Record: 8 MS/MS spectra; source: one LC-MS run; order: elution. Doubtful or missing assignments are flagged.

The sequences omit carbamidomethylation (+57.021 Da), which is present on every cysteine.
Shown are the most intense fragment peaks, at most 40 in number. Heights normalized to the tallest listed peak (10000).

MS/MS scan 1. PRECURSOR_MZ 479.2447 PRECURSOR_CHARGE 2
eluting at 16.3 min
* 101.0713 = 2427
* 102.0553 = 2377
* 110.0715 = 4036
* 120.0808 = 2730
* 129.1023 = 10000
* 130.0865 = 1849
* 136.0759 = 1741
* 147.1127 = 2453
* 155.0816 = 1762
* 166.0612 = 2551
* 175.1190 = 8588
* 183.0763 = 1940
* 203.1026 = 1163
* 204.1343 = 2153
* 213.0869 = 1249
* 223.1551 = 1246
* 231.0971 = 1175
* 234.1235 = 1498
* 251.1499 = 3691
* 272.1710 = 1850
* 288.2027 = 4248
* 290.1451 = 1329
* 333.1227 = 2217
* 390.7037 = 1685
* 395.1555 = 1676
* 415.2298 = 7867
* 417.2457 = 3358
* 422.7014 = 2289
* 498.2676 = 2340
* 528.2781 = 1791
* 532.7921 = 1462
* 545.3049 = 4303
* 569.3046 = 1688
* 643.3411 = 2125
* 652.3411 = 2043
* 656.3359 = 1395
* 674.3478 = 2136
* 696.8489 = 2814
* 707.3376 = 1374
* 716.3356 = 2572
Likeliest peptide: LHIGM[Oxidation]ENK
Conf.: 0.65
Annotated peaks: 147.1127 y1; 707.3376 y6; 422.7014 y7^2; 251.1499 b2; 129.1023 y1-H2O; 130.0865 y1-NH3; 643.3411 y6-CH4SO; 390.7037 y7-CH4SO^2; 223.1551 a2; 102.0553 imm. E; 110.0715 imm. H

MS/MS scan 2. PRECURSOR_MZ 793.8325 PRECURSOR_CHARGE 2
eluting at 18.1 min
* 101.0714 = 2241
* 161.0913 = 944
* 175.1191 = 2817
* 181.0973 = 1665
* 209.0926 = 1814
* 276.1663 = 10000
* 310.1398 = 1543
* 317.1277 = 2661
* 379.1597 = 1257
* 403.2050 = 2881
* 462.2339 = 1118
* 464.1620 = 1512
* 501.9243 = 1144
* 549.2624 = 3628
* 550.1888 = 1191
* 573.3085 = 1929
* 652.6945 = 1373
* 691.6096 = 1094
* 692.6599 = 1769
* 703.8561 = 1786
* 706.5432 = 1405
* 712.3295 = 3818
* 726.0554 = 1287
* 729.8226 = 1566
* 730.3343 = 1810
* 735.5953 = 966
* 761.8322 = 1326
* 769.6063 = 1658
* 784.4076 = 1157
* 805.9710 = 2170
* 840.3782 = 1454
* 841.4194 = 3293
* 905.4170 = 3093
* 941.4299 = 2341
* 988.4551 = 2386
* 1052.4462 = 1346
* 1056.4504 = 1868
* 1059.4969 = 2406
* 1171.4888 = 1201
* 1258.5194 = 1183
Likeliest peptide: MGQM[Oxidation]AM[Dioxidation]GGAMGINNR
Conf.: 0.25
Other candidates: MGQM[Oxidation]AMGGAM[Dioxidation]GINNR (0.10)
Annotated peaks (best match): 175.1191 y1; 403.2050 y3; 573.3085 y5; 317.1277 b3; 464.1620 b4; 761.8322 prec-CH4SO^2; 101.0714 imm. Q

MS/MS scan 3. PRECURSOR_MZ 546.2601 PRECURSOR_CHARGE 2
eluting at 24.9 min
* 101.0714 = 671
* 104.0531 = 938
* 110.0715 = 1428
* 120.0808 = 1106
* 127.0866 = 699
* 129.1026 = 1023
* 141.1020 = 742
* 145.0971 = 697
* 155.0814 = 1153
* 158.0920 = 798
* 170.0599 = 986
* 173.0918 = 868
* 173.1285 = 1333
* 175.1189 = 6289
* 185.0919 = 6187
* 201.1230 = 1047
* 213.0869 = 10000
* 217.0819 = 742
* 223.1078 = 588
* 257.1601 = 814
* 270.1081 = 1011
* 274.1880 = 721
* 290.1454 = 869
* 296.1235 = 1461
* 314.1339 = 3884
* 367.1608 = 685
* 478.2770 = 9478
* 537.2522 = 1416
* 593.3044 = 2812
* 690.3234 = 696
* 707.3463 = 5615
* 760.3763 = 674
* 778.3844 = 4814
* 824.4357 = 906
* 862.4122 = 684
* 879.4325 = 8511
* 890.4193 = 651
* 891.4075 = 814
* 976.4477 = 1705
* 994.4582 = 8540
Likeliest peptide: PDTANDGFVR
Conf.: 0.99
PTMs: none | Residues whose order the peaks leave open: G7-F8
Annotated peaks: 175.1189 y1; 274.1880 y2; 478.2770 y4; 593.3044 y5; 707.3463 y6; 778.3844 y7; 879.4325 y8; 994.4582 y9; 213.0869 b2; 314.1339 b3; 158.0920 y1-NH3; 257.1601 y2-NH3; 690.3234 y6-NH3; 760.3763 y7-H2O; 862.4122 y8-NH3; 976.4477 y9-H2O; 296.1235 b3-H2O; 367.1608 b4-H2O; 185.0919 a2; 537.2522 prec-H2O^2; 145.0971 TA-CO internal; 155.0814 TA-H2O internal; 173.0918 TA internal; 217.0819 DT internal; 120.0808 imm. F

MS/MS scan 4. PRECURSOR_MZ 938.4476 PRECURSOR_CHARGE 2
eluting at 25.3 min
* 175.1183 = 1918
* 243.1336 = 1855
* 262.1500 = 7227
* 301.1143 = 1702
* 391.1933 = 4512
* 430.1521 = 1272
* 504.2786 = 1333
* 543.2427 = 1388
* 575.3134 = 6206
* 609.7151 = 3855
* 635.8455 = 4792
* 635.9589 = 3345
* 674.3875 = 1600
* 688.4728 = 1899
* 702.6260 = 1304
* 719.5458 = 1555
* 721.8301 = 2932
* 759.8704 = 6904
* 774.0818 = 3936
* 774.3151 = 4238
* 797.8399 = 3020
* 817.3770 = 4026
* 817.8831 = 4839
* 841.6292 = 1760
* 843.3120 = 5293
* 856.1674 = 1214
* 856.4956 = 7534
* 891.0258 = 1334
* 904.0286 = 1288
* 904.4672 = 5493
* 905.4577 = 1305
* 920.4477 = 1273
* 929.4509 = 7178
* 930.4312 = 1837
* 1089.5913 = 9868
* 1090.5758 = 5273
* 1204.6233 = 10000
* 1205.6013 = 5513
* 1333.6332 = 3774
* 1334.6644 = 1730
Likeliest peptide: LEDGQEN[Deamidated]GKTEVAIESR
Conf.: 0.95
PTMs: deamidation on N7 | Residues whose order the peaks leave open: L1-E2, G4-Q5, G8-K9, T10-E11
Annotated peaks: 175.1183 y1; 262.1500 y2; 391.1933 y3; 504.2786 y4; 575.3134 y5; 674.3875 y6; 904.4672 y8; 1089.5913 y10; 1204.6233 y11; 1333.6332 y12; 759.8704 y14^2; 817.3770 y15^2; 243.1336 b2; 543.2427 b5; 929.4509 prec-H2O^2; 301.1143 DGQ internal; 817.8831 y15^2 iso1

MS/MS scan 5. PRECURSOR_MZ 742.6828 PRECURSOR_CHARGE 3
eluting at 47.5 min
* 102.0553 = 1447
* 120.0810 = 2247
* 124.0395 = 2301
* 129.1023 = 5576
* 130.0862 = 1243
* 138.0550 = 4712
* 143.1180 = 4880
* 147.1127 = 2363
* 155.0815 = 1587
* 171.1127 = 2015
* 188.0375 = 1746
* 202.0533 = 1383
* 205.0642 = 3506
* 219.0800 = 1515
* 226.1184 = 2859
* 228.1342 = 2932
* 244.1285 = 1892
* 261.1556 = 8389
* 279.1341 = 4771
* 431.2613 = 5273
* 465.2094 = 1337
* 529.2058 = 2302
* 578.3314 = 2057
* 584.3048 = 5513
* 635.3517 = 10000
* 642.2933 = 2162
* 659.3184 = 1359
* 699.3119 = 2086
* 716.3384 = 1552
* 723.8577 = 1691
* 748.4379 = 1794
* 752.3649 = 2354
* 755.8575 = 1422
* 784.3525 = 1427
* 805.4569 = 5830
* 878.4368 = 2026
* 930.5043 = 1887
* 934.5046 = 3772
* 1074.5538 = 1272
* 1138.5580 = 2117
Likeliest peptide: GIGM[Oxidation]GNLGPAGMGM[Dioxidation]EGIGFGINK
Conf.: 0.45
Other candidates: GIGM[Oxidation]GNLGPAGM[Dioxidation]GMEGIGFGINK (0.40)
Annotated peaks (best match): 147.1127 y1; 261.1556 y2; 431.2613 y4; 578.3314 y5; 635.3517 y6; 748.4379 y7; 805.4569 y8; 934.5046 y9; 755.8575 y15^2; 171.1127 b2; 228.1342 b3; 659.3184 b7; 716.3384 b8; 129.1023 y1-H2O; 130.0862 y1-NH3; 244.1285 y2-NH3; 529.2058 b6-NH3; 642.2933 b7-NH3; 699.3119 b8-NH3; 143.1180 a2; 155.0815 GP internal; 205.0642 GM[Oxidation] internal; 226.1184 GPA internal; 102.0553 imm. E; 120.0810 imm. F

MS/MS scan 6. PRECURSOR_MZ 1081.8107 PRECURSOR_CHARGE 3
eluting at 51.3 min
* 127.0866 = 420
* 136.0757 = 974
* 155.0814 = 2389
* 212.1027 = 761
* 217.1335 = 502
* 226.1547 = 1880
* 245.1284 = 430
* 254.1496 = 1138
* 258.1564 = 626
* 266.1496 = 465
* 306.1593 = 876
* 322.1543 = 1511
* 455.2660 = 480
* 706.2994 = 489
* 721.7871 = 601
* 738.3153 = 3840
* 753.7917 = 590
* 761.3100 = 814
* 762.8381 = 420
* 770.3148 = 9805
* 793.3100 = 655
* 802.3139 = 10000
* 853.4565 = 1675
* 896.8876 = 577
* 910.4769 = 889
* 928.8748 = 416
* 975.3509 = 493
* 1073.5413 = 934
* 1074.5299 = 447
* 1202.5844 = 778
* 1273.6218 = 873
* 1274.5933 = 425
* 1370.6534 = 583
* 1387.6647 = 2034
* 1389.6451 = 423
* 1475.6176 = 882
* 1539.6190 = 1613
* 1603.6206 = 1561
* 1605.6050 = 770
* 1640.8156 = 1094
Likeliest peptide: FPPLGGGGGIGYEANPGVPPATM[Oxidation]SGSMM[Dioxidation]GSDMR
Conf.: 0.10
Other candidates: FPPLGGGGGIGYEANPGVPPATM[Oxidation]SGSM[Dioxidation]MGSDMR (0.10); FPPLGGGGGIGYEANPGVPPATMSGSM[Dioxidation]MGSDM[Oxidation]R (0.10); FPPLGGGGGIGYEANPGVPPATMSGSM[Dioxidation]M[Oxidation]GSDMR (0.05)
Annotated peaks (best match): 306.1593 y2; 753.7917 y14^2; 1603.6206 y15; 802.3139 y15^2; 245.1284 b2; 455.2660 b4; 853.4565 b10; 910.4769 b11; 1073.5413 b12; 1202.5844 b13; 1273.6218 b14; 1387.6647 b15; 1640.8156 b18; 721.7871 y14-CH4SO^2; 1539.6190 y15-CH4SO; 770.3148 y15-CH4SO^2; 793.3100 y15-H2O^2; 217.1335 a2; 127.0866 PG-CO internal; 155.0814 PG internal; 212.1027 NP internal; 254.1496 PGV internal; 266.1496 PPA internal; 136.0757 imm. Y

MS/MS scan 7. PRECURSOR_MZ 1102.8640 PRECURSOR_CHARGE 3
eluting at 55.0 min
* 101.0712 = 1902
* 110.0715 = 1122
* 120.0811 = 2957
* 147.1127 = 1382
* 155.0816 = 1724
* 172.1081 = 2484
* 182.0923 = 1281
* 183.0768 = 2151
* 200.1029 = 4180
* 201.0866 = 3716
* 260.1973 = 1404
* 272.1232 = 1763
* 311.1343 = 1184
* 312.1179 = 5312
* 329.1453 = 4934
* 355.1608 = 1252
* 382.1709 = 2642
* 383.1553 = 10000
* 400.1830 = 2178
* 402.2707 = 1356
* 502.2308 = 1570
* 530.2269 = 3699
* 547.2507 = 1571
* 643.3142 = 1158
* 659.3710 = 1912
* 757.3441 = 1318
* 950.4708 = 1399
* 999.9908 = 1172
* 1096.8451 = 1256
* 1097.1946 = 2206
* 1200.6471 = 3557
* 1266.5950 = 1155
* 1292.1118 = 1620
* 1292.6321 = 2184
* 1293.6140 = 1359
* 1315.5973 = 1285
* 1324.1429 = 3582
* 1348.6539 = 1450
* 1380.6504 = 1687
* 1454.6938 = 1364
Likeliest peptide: QAEAFLNN[Deamidated]QEYVLAHTEM[Oxidation]PTTLEGAEAAIK
Conf.: 0.20
Other candidates: QAEAFLN[Deamidated]NQEYVLAHTEM[Oxidation]PTTLEGAEAAIK (0.15); QAEAFLNNQ[Deamidated]EYVLAHTEM[Oxidation]PTTLEGAEAAIK (0.05)
Annotated peaks (best match): 147.1127 y1; 260.1973 y2; 402.2707 y4; 659.3710 y7; 1200.6471 y12; 200.1029 b2; 329.1453 b3; 400.1830 b4; 547.2507 b5; 182.0923 b2-H2O; 183.0768 b2-NH3; 311.1343 b3-H2O; 312.1179 b3-NH3; 382.1709 b4-H2O; 383.1553 b4-NH3; 530.2269 b5-NH3; 643.3142 b6-NH3; 757.3441 b7-NH3; 1315.5973 b23-H2O^2; 101.0712 a1; 172.1081 a2; 1097.1946 prec-NH3^3; 201.0866 AE internal; 272.1232 AEA internal; 110.0715 imm. H; 120.0811 imm. F

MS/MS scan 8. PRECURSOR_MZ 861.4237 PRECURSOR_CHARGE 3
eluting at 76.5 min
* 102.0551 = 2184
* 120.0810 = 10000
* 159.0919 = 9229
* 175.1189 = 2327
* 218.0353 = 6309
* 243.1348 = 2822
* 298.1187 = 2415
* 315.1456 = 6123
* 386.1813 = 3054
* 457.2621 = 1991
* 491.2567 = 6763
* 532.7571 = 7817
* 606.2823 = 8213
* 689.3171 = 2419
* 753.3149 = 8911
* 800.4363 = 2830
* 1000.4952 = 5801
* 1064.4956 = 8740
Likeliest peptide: WQALSTLLEAFGNSPTIM[Oxidation]N[Deamidated]GSATR
Conf.: 0.90
PTMs: oxidation on M18 and deamidation on N19 | Residues whose order the peaks leave open: W1-Q2, L4-L7, L8-S14, P15-I17, G20-T23
Annotated peaks: 175.1189 y1; 491.2567 y5; 606.2823 y6; 753.3149 y7; 1064.4956 y10; 532.7571 y10^2; 315.1456 b2; 386.1813 b3; 800.4363 b7; 689.3171 y7-CH4SO; 298.1187 b2-NH3; 243.1348 LE internal; 457.2621 TLLE internal; 102.0551 imm. E; 120.0810 imm. F; 159.0919 imm. W

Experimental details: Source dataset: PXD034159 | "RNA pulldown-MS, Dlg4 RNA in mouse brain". The origin of the sample is Mus musculus. Sample details: material: brain lysate; extract: RNA pulldown eluate (biotin elution). Proteins were subjected to digestion with trypsin. The peptides were measured on Q Exactive HF.